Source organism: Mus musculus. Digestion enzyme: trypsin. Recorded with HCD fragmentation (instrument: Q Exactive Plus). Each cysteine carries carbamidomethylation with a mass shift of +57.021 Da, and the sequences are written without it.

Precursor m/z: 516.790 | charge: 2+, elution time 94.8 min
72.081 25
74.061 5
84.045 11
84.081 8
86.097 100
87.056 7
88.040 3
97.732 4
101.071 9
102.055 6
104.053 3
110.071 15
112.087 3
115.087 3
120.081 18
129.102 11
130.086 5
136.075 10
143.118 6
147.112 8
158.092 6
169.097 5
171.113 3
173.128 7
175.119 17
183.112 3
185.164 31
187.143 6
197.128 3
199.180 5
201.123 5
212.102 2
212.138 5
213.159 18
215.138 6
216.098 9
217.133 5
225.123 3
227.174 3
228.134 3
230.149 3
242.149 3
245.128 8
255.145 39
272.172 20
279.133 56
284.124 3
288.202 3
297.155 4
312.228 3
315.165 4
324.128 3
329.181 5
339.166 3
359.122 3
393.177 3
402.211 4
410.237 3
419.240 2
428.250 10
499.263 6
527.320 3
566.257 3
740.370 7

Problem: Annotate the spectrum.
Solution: 279.133 = y2 +PY, 393.177 = y3 +N, 213.159 = b2 +LV, 312.228 = b3 +V, 527.320 = b5 +SQ, 185.164 = a2, 212.102 = int NP, 216.098 = int SQ, 228.134 = int LN, 242.149 = int QL, 297.155 = int VSQ-H2O, 315.165 = int VSQ, 329.181 = int SQL, 428.250 = int VSQL, 72.081 = imm(V), 84.045 = imm(Q-NH3), 86.097 = imm(L/I), 87.056 = imm(N), 101.071 = imm(Q), 136.075 = imm(Y)

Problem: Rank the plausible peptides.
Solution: LVVSQLNPY
ID confidence: probable, 95%
Could also be: none

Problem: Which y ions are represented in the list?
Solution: y2 and y3.

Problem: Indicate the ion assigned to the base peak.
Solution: Peak at m/z 86.097, assigned imm(L/I): the immonium ion of leucine or isoleucine.

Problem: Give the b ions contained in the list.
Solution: b2, b3 and b5.